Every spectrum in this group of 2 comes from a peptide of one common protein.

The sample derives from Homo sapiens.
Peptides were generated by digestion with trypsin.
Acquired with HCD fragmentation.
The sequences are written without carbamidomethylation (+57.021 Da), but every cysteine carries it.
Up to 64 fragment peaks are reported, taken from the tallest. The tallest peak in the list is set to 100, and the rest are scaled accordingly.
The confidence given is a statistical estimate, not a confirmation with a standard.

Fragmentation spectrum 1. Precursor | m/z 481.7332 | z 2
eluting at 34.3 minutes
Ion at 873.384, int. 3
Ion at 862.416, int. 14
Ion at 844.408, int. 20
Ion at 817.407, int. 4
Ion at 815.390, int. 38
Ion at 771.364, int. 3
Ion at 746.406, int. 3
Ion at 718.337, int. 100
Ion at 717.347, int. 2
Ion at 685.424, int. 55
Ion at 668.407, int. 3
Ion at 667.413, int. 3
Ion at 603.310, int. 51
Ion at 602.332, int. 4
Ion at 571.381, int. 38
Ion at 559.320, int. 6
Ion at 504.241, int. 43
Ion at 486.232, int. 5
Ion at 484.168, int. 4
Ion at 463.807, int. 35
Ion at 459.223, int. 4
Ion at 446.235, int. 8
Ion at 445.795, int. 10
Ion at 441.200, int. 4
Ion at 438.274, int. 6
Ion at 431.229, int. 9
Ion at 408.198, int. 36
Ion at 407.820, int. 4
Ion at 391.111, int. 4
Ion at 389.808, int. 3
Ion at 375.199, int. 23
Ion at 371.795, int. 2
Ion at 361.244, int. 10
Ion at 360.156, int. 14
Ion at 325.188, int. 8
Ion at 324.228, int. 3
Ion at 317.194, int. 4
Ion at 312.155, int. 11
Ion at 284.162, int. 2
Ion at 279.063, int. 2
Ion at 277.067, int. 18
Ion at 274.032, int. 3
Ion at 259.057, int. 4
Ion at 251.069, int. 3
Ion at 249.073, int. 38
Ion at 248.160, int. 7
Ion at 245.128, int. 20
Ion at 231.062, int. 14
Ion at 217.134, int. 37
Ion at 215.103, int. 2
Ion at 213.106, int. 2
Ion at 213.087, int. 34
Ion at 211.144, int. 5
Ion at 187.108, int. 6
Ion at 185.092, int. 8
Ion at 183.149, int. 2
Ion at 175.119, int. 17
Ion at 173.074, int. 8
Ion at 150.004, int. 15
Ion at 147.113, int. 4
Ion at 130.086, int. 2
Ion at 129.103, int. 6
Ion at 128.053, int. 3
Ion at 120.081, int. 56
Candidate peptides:
- FPDVEAQ(deam)R - 0.99
Matched peaks: {"imm. F": 120.081, "y1+": 175.119, "int(PD-CO)": 185.092, "int(DV-CO)": 187.108, "int(PD)": 213.087, "int(DV)": 215.103, "a2+": 217.134, "b2+": 245.128, "int(PDV)": 312.155, "b3+": 360.156, "y3+": 375.199, "y7++": 408.198, "a4+": 431.229, "int(PDVE)": 441.200, "b4+": 459.223, "y4-H2O+": 486.232, "y4+": 504.241, "y5+": 603.310, "y6+": 718.337, "y7+": 815.390}

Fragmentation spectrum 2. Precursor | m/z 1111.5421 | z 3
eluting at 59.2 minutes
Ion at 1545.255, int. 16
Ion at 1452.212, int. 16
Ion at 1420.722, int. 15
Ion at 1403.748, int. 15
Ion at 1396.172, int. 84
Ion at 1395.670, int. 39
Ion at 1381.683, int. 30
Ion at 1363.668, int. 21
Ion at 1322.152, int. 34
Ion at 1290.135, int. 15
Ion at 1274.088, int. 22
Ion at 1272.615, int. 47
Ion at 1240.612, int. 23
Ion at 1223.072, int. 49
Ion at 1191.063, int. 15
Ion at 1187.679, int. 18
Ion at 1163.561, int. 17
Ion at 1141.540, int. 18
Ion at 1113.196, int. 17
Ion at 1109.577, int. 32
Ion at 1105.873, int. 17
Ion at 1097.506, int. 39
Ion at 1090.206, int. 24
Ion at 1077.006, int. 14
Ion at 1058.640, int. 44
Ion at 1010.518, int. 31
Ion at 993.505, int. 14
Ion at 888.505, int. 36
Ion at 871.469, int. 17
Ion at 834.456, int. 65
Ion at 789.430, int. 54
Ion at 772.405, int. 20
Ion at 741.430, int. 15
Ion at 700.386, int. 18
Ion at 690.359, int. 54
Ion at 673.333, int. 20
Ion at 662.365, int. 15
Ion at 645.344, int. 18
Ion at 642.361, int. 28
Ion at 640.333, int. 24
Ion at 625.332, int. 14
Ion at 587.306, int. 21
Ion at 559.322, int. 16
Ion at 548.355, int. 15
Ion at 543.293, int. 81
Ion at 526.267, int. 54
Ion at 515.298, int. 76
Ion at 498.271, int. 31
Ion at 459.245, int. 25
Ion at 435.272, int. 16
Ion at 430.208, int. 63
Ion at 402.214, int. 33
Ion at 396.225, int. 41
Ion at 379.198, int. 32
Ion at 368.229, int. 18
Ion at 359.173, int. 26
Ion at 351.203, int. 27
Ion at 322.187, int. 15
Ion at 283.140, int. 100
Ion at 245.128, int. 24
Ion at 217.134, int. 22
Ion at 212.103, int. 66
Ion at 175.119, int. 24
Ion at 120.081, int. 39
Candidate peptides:
- FPNALFVVYEQM(ox)RPQDAFGQFMLQHFR - 0.98
Matched peaks: {"imm. F": 120.081, "y1+": 175.119, "int(PN)": 212.103, "a2+": 217.134, "b2+": 245.128, "int(PNA)": 283.140, "y2+": 322.187, "b3+": 359.173, "int(PNAL)": 396.225, "a4+": 402.214, "b4+": 430.208, "y3+": 459.245, "a5+": 515.298, "b5-NH3+": 526.267, "b5+": 543.293, "y4+": 587.306, "int(PNALFV)": 642.361, "a6+": 662.365, "b6-NH3+": 673.333, "b6+": 690.359, "y5+": 700.386, "b7-NH3+": 772.405, "b7+": 789.430, "b8-NH3+": 871.469, "b8+": 888.505, "y17++": 1077.006, "parent-CH4SO+++": 1090.206, "parent-NH3+++": 1105.873, "y18++": 1141.540, "y9+": 1163.561, "y19-CH4SO++": 1191.063, "y19++": 1223.072, "y20++": 1272.615, "y21-CH4SO++": 1290.135, "y21++": 1322.152, "y22-CH4SO++": 1363.668, "y11+": 1381.683, "y22++": 1395.670, "y22++ isotope": 1396.172, "y23++": 1452.212}

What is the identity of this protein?
tRNA wybutosine-synthesizing protein 4 (LCMT2, O60294).

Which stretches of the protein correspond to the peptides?
FPNALFVVYEQMRPQDAFGQFMLQHFR (210-236), FPDVEAQR (248-255).

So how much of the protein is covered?
Coverage = 35/686 residues = 5%.